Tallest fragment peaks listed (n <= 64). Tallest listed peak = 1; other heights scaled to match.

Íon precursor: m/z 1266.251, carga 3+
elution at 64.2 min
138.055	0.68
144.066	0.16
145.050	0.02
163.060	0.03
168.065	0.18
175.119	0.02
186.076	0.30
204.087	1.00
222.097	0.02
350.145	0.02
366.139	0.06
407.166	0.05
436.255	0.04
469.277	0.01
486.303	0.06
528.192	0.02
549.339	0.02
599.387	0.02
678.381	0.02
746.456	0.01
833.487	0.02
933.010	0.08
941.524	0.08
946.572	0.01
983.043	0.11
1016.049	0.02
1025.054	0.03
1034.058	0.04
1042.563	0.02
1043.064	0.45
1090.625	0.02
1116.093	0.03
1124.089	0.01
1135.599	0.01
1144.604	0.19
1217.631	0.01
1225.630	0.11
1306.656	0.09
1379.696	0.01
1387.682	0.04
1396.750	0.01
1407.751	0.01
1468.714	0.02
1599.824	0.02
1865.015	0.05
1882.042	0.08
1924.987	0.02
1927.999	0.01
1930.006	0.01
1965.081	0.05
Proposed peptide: (+304.21)-MIENGSLSFLPTLR with an N-glycan of about 1915 Da, composition not settled [90%]
Observed mass: 3795.731 Da
Peak identities:
138.055	0.68 <HexNAc fragment oxonium>
144.066	0.16 <HexNAc fragment oxonium>
145.050	0.02 <?>
163.060	0.03 <?>
168.065	0.18 <HexNAc-2H2O oxonium>
175.119	0.02 <y1>
186.076	0.30 <HexNAc-H2O oxonium>
204.087	1.00 <HexNAc oxonium>
222.097	0.02 <?>
350.145	0.02 <?>
366.139	0.06 <HexHexNAc oxonium>
407.166	0.05 <?>
436.255	0.04 <b1>
469.277	0.01 <y4-NH3>
486.303	0.06 <y4>
528.192	0.02 <Hex2HexNAc oxonium>
549.339	0.02 <b2>
599.387	0.02 <y5>
678.381	0.02 <b3>
746.456	0.01 <y6>
833.487	0.02 <y7>
933.010	0.08 <?>
941.524	0.08 <Y0++>
946.572	0.01 <y8>
983.043	0.11 <?>
1016.049	0.02 <?>
1025.054	0.03 <?>
1034.058	0.04 <?>
1042.563	0.02 <?>
1043.064	0.45 <Y1++>
1090.625	0.02 <y10>
1116.093	0.03 <Y1+Fuc++>
1124.089	0.01 <?>
1135.599	0.01 <?>
1144.604	0.19 <Y2++>
1217.631	0.01 <Y2+Fuc++>
1225.630	0.11 <Y3++>
1306.656	0.09 <Y4++>
1379.696	0.01 <?>
1387.682	0.04 <Y5++>
1396.750	0.01 <b10>
1407.751	0.01 <?>
1468.714	0.02 <?>
1599.824	0.02 <?>
1865.015	0.05 <?>
1882.042	0.08 <Y0>
1924.987	0.02 <?>
1927.999	0.01 <?>
1930.006	0.01 <?>
1965.081	0.05 <?>

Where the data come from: Sample origin: Homo sapiens. Glycoproteomic profiling of human aortic valve leaflets to study extracellular matrix and proteoglycan (hyalectan) remodeling in calcific aortic valve disease. Control valves from transplant donors were compared with noncalcified and calcified regions of diseased valves, multiplexed by TMTpro labelling with a pooled reference channel. Experimental condition: material: aortic valve leaflet; extract: guanidine HCl extract, glycopeptide enriched (HILIC-Z); multiplexed groups: control valve, noncalcified and calcified regions of diseased valve, pooled reference. Proteins were subjected to digestion with trypsin. Instrument: Orbitrap Ascend (fragmentation by HCD).